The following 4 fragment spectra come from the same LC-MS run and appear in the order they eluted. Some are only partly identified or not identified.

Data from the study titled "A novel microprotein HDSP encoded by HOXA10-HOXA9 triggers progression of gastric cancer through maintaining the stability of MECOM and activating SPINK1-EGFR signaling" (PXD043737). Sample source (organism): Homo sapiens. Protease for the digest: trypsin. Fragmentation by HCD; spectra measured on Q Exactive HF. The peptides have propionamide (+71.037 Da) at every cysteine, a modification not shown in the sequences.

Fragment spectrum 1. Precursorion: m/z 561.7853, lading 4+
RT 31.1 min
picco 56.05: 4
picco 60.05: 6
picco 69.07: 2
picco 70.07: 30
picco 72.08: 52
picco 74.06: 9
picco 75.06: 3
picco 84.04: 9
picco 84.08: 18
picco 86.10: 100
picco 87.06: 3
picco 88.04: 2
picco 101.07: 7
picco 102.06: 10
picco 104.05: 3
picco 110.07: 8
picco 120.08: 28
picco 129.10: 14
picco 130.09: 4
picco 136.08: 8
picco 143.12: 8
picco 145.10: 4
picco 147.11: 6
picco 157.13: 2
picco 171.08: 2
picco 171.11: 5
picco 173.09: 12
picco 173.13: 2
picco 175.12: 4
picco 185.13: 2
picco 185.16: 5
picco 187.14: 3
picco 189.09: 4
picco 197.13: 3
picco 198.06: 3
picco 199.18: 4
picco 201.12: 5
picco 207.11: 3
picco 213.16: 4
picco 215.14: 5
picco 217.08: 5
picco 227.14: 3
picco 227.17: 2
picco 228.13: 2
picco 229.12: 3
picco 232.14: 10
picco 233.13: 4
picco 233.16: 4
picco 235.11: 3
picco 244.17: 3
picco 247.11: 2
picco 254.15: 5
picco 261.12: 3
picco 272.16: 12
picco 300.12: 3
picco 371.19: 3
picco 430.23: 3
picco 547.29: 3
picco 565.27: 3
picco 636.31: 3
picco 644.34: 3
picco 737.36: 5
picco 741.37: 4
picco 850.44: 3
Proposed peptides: unknown

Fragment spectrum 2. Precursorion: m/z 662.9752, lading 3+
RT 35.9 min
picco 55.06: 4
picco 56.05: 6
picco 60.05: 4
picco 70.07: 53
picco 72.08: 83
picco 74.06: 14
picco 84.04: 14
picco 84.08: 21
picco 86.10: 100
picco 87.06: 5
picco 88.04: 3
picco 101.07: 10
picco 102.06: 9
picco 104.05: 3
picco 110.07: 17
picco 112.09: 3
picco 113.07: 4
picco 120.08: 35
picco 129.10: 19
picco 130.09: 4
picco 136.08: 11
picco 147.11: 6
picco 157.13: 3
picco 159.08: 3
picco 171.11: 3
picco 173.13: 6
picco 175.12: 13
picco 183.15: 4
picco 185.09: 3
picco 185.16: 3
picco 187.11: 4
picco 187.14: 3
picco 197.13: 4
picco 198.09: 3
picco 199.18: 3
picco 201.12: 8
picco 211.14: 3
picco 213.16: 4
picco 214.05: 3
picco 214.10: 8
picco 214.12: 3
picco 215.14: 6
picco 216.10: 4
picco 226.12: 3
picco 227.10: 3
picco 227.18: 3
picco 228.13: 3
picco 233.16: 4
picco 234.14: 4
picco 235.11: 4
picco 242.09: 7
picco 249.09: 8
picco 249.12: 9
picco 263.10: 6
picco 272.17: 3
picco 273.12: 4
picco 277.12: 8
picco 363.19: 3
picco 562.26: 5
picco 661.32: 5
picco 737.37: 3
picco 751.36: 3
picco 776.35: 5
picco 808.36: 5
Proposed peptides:
  GTGGVDTAAVGGVFDVSNADR + a sodium ion in place of a proton (+21.982 Da) (site open)	outside chance, 35%
  something unlisted	favoured, 65%
Fragment annotation: 60.05 is imm. S, 72.08 is imm. V, 74.06 is imm. T, 87.06 is imm. N, 88.04 is imm. D, 112.09 is imm. R-NH3, 120.08 is imm. F, 159.08 is b2, 175.12 is y1, 198.09 is b3-H2O, 214.12 is int(GGV), 216.10 is b3, 228.13 is int(AVG), 273.12 is b4, 562.26 is y5, 661.32 is y6, 808.36 is y16^2

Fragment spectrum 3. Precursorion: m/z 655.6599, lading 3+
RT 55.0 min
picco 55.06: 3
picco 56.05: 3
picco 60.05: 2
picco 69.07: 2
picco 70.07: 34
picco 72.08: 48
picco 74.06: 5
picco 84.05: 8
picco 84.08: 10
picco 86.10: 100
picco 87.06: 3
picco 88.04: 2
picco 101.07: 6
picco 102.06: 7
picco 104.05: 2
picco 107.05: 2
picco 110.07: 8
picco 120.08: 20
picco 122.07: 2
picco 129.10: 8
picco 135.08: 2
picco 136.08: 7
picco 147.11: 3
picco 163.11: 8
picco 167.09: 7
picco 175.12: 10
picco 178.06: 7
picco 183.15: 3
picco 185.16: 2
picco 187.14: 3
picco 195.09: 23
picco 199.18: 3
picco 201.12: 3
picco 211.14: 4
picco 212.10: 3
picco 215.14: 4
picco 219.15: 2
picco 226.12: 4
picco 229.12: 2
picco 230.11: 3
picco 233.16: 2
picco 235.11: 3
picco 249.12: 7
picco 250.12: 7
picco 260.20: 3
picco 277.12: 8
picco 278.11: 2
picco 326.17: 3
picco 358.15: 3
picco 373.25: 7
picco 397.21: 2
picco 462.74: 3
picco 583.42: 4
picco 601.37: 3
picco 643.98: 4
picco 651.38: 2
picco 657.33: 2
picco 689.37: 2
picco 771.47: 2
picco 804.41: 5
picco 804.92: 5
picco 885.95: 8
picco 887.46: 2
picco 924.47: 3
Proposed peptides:
  GHYTEGAELVDAVLDVVR, carrying a sodium ion in place of a proton (+21.982 Da) at an undetermined site	outside chance, 35%
  something unlisted	favoured, 65%
Fragment annotation: 72.08 is imm. V, 74.06 is imm. T, 84.05 is imm. E-H2O, 86.10 is imm. L/I, 88.04 is imm. D, 102.06 is imm. E, 110.07 is imm. H, 136.08 is imm. Y, 167.09 is a2, 175.12 is y1, 195.09 is b2, 201.12 is int(LD-CO), 229.12 is int(LD), 358.15 is b3, 373.25 is y3, 601.37 is y5, 689.37 is y13^2, 771.47 is y7, 804.41 is y15^2, 804.92 is y15^2+i, 885.95 is y16^2

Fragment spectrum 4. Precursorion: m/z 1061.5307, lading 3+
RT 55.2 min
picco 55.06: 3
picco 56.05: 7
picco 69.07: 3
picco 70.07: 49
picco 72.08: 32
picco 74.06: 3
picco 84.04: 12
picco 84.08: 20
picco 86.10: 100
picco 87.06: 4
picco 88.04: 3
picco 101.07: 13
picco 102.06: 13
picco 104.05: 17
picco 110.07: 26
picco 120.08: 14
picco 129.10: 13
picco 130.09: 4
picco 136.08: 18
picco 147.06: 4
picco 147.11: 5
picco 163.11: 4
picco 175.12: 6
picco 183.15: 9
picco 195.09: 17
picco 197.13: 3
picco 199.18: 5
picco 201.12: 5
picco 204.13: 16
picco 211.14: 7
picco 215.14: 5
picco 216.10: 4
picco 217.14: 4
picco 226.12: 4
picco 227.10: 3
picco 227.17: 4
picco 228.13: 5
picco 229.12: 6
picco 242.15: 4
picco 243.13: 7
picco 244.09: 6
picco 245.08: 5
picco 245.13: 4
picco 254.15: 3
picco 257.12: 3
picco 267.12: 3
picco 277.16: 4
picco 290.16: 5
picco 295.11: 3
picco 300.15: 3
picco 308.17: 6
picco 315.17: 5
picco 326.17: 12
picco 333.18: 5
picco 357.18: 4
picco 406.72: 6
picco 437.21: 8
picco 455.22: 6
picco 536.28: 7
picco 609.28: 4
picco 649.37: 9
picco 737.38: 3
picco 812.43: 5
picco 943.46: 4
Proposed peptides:
  HGLEVIYMIEPIDEYCVQQLKEFEGK with an M+1 precursor	probable, 85%
  something unlisted	outside chance, 15%
Modifications: only the fixed ones
Calculated mass: 3180.5512 Da
Share of listed intensity explained: 90%
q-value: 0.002
Residues whose order the peaks leave open: H1-G2, I9-L20, E22-F23
Fragment annotation: 70.07 is imm. P, 72.08 is imm. V, 74.06 is y1^2, 84.04 is imm. E-H2O, 84.08 is imm. K-NH3, 86.10 is imm. L/I, 88.04 is imm. D, 101.07 is imm. Q, 102.06 is imm. E, 104.05 is imm. M, 110.07 is imm. H, 120.08 is imm. F, 129.10 is y1-H2O, 130.09 is y1-NH3, 136.08 is imm. Y, 147.11 is y1, 183.15 is int(PI-CO), 195.09 is b2, 201.12 is int(EV-CO), 204.13 is y2, 211.14 is int(PI), 215.14 is int(LE-CO), 217.14 is int(MI-CO), 227.10 is int(EP), 228.13 is int(VQ), 229.12 is int(EV), 242.15 is int(QL), 243.13 is int(LE), 245.08 is int(DE), 245.13 is int(MI), 257.12 is int(QQ), 267.12 is int(YM-CO), 277.16 is int(IY), 290.16 is b3-H2O, 295.11 is int(YM), 300.15 is int(GLE), 308.17 is b3, 315.17 is y3-H2O, 326.17 is int(PID), 333.18 is y3, 406.72 is b7^2, 437.21 is b4, 455.22 is int(EPID), 536.28 is b5, 609.28 is y5, 649.37 is b6, 737.38 is y6, 812.43 is b7, 943.46 is b8